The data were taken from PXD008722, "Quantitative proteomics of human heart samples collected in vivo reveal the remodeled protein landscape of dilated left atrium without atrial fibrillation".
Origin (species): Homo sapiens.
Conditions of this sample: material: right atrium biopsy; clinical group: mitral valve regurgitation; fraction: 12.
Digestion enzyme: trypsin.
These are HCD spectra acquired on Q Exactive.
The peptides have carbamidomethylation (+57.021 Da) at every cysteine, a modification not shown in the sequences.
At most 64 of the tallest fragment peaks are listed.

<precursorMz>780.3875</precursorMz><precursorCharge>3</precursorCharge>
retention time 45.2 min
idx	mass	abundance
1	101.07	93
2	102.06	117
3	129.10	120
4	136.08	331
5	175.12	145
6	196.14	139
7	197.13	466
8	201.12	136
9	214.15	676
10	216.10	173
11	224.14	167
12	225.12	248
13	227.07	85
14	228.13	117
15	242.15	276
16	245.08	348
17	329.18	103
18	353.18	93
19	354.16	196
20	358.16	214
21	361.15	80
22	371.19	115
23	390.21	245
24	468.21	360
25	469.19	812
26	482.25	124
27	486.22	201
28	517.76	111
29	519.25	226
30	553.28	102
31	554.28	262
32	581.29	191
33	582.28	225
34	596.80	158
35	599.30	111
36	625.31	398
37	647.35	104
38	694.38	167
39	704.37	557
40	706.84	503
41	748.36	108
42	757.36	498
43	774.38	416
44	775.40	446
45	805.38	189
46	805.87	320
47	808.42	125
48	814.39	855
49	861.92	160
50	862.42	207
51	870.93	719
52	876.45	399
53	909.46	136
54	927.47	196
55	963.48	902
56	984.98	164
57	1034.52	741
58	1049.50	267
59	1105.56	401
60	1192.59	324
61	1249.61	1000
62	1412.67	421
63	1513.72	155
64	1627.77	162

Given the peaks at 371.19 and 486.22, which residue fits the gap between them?
The two peaks differ by 115.03; this matches aspartate (D), residue mass 115.03.

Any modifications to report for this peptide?
The answer is no.

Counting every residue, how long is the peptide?
23 amino acid residues.

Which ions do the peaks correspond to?
175.12: y1 +R, 390.21: y4 +GSA, 519.25: y5 +E, 647.35: y6 +K, 704.37: y7 +G, 775.40: y8 +A, 876.45: y9 +T, 963.48: y10 +S, 482.25: y10 2+, 1034.52: y11 +A, 517.76: y11 2+, 1105.56: y12 +A, 553.28: y12 2+, 1192.59: y13 +S, 596.80: y13 2+, 1249.61: y14 +G, 625.31: y14 2+, 1412.67: y15 +Y, 706.84: y15 2+, 1513.72: y16 +T, 757.36: y16 2+, 1627.77: y17 +N, 814.39: y17 2+, 870.93: y18 2+ +I, 984.98: y20 2+ +DI, 1049.50: y21 2+ +E, 242.15: b2 +QL, 371.19: b3 +E, 486.22: b4 +D, 599.30: b5 +I, 927.47: b8 +INT, 748.36: y16-H2O 2+, 805.38: y17-H2O 2+, 805.87: y17-NH3 2+, 861.92: y18-H2O 2+, 862.42: y18-NH3 2+, 224.14: b2-H2O, 225.12: b2-NH3, 353.18: b3-H2O, 354.16: b3-NH3, 468.21: b4-H2O, 469.19: b4-NH3, 581.29: b5-H2O, 582.28: b5-NH3, 694.38: b6-H2O, 808.42: b7-H2O, 909.46: b8-H2O, 101.07: a1, 214.15: a2, 774.38: prec-H2O 3+, 216.10: int. NT, 227.07: int. ED-H2O, 228.13: int. IN, 245.08: int. ED, 329.18: int. INT, 358.16: int. LED, 102.06: imm. E, 136.08: imm. Y

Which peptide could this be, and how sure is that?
{"QLEDIINTYGSAASTAGKEGSAR": 0.99}

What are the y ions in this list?
y1, y4, y5, y6, y7, y8, y9, y10, y11, y12, y13, y14, y15, y16, y17, y18, y20 and y21.

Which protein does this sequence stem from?
Beta-taxilin (TXLNB, Q8N3L3), residues 62 to 84.